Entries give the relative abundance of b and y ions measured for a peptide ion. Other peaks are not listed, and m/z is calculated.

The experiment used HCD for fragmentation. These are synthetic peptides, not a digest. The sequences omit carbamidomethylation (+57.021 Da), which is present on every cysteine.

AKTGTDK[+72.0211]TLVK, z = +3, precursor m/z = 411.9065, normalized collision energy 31
147.11 : 1.000 y1
200.14 : 0.216 b2
230.66 : 0.015 y4++
246.18 : 0.434 y2
287.65 : 0.031 b6++
301.19 : 0.021 b3
330.72 : 0.028 y5++
358.21 : 0.048 b4
359.27 : 0.249 y3
388.23 : 0.111 y6++
438.76 : 0.028 y7++
459.26 : 0.039 b5
460.31 : 0.377 y4
581.84 : 0.085 y10++
660.43 : 0.126 y5
774.40 : 0.020 b7
775.46 : 0.126 y6
875.45 : 0.042 b8
876.50 : 0.005 y7
933.53 : 0.048 y8
988.53 : 0.040 b9

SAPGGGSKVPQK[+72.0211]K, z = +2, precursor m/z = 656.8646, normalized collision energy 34
147.11 : 0.035 y1
159.08 : 0.038 b2
347.23 : 0.062 y2
529.30 : 0.056 y10++
572.34 : 0.235 y4
577.83 : 1.000 y11++
1057.60 : 0.063 y10

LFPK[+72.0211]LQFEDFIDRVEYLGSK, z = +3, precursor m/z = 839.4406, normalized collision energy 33
147.11 : 0.296 y1
234.14 : 0.232 y2
261.16 : 0.365 b2
284.16 : 0.313 y5++
291.17 : 0.491 y3
404.25 : 0.261 y4
476.27 : 0.193 y8++
567.31 : 0.354 y5
663.86 : 0.339 y11++
795.42 : 0.144 y7
859.43 : 0.402 y14++
923.45 : 0.340 y15++
951.53 : 0.258 y8
980.00 : 0.990 y16++
1080.05 : 0.309 y17++
1128.58 : 1.000 y18++
1441.73 : 0.150 y12
1717.84 : 0.306 y14

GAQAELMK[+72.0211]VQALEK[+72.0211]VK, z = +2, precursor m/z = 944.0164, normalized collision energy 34
129.07 : 0.313 b2
147.11 : 0.489 y1
257.12 : 0.883 b3
328.16 : 0.364 b4
446.30 : 0.511 y3
457.20 : 0.430 b5
570.29 : 0.454 b6
575.34 : 0.441 y4
688.42 : 0.368 y5
759.46 : 0.583 y6
887.52 : 0.563 y7
986.59 : 1.000 y8
1186.70 : 0.932 y9
1317.74 : 0.811 y10
1430.83 : 0.509 y11
1559.87 : 0.230 y12

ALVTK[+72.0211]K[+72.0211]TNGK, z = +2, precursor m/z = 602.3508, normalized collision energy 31
147.11 : 0.102 y1
185.13 : 1.000 b2
204.13 : 0.123 y2
284.20 : 0.113 b3
310.17 : 0.003 y5++
318.18 : 0.155 y3
385.24 : 0.070 b4
410.23 : 0.072 y6++
419.22 : 0.215 y4
460.76 : 0.221 y7++
510.29 : 0.154 y8++
529.30 : 0.003 b9++
566.83 : 0.013 y9++
619.34 : 0.347 y5
785.48 : 0.015 b6
819.46 : 0.289 y6
920.50 : 0.793 y7
1000.57 : 0.004 b8
1019.57 : 0.425 y8
1057.59 : 0.003 b9
1132.66 : 0.011 y9

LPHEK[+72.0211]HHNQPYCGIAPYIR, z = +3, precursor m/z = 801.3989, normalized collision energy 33
175.12 : 0.427 y1
211.14 : 0.109 b2
288.20 : 0.082 y2
348.20 : 0.206 b3
476.24 : 0.086 b7++
477.25 : 0.052 b4
533.26 : 0.297 b8++
548.32 : 0.572 y4
597.29 : 0.495 b9++
619.36 : 0.596 y5
645.82 : 0.124 b10++
677.36 : 0.064 b5
727.35 : 0.061 b11++
732.44 : 0.201 y6
789.46 : 1.000 y7
814.42 : 0.253 b6
892.42 : 0.089 b14++
951.48 : 0.150 b7
1065.52 : 0.133 b8
1193.58 : 0.224 b9
1453.70 : 0.055 b11

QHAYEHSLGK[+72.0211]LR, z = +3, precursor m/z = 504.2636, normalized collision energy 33
175.12 : 0.304 y1
266.12 : 0.049 b2
288.20 : 0.073 y2
383.67 : 0.031 b6++
441.76 : 0.196 y7++
488.32 : 0.067 y3
506.28 : 0.069 y8++
545.34 : 0.794 y4
587.81 : 0.036 y9++
623.33 : 0.381 y10++
629.27 : 0.027 b5
658.42 : 0.563 y5
691.86 : 0.040 y11++
745.46 : 1.000 y6
882.52 : 0.094 y7
1011.56 : 0.045 y8
1023.46 : 0.026 b9

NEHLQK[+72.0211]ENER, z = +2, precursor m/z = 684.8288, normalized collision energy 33
175.12 : 0.561 y1
244.09 : 0.334 b2
304.16 : 0.153 y2
438.21 : 0.019 y6++
476.23 : 0.034 b7++
494.24 : 0.033 b4
563.29 : 0.226 y8++
627.81 : 0.297 y9++
747.36 : 1.000 y5
822.41 : 0.012 b6
951.45 : 0.019 b7
1065.50 : 0.030 b8
1125.56 : 0.328 y8
1194.54 : 0.030 b9
1254.61 : 0.046 y9

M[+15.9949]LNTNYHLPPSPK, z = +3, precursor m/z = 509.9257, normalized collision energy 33
147.11 : 0.192 y1
244.17 : 0.296 y2
261.13 : 0.063 b2
263.16 : 0.067 y5++
331.20 : 0.069 y3
375.17 : 0.099 b3
388.23 : 0.067 y7++
428.25 : 0.114 y4
445.69 : 0.031 b7++
469.76 : 0.021 y8++
502.24 : 0.017 b8++
525.30 : 1.000 y5
526.78 : 0.019 y9++
577.30 : 0.053 y10++
634.33 : 0.091 y11++
638.39 : 0.158 y6
753.32 : 0.086 b6
775.45 : 0.071 y7
938.51 : 0.046 y8
1052.55 : 0.022 y9

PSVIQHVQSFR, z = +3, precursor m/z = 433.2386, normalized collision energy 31
175.12 : 0.408 y1
185.09 : 0.484 b2
284.16 : 0.166 b3
318.68 : 0.042 y5++
322.19 : 0.078 y2
331.68 : 0.306 b6++
381.22 : 0.059 b7++
387.21 : 0.539 y6++
397.24 : 0.105 b4
409.22 : 0.237 y3
445.25 : 0.050 b8++
451.24 : 0.196 y7++
507.78 : 0.452 y8++
525.30 : 0.166 b5
537.28 : 1.000 y4
557.31 : 0.268 y9++
600.83 : 0.646 y10++
636.35 : 0.647 y5
662.36 : 0.122 b6
761.43 : 0.010 b7
773.41 : 0.704 y6
901.46 : 0.516 y7
1014.55 : 0.176 y8

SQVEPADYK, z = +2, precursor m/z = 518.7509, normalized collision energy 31
147.11 : 0.217 y1
216.10 : 1.000 b2
297.15 : 0.020 y5++
310.18 : 0.364 y2
315.17 : 0.171 b3
425.20 : 0.082 y3
444.21 : 0.026 b4
496.24 : 0.036 y4
593.29 : 0.635 y5
722.34 : 0.214 y6
727.33 : 0.007 b7
821.40 : 0.428 y7

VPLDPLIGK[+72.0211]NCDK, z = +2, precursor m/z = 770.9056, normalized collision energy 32
147.11 : 0.134 y1
197.13 : 0.951 b2
262.14 : 0.024 y2
310.21 : 0.106 b3
425.24 : 1.000 b4
453.72 : 0.010 y7++
522.29 : 0.043 b5
635.38 : 0.094 b6
748.46 : 0.115 b7
793.35 : 0.214 y6
1005.60 : 0.016 b9
1119.64 : 0.006 b10

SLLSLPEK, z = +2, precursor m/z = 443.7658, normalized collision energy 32
147.11 : 0.106 y1
201.12 : 0.659 b2
276.16 : 0.060 y2
314.21 : 0.051 b3
343.71 : 0.017 y6++
373.21 : 1.000 y3
400.25 : 0.005 y7++
401.24 : 0.010 b4
486.29 : 0.100 y4
573.32 : 0.436 y5
686.41 : 0.872 y6
799.49 : 0.037 y7

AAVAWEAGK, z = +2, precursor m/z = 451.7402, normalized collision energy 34
143.08 : 0.431 b2
147.11 : 0.152 y1
204.13 : 0.250 y2
242.15 : 0.286 b3
275.17 : 0.651 y3
295.65 : 0.027 y5++
331.17 : 0.026 y6++
404.21 : 0.336 y4
416.22 : 0.054 y8++
590.29 : 0.642 y5
661.33 : 1.000 y6
760.40 : 0.387 y7
831.44 : 0.064 y8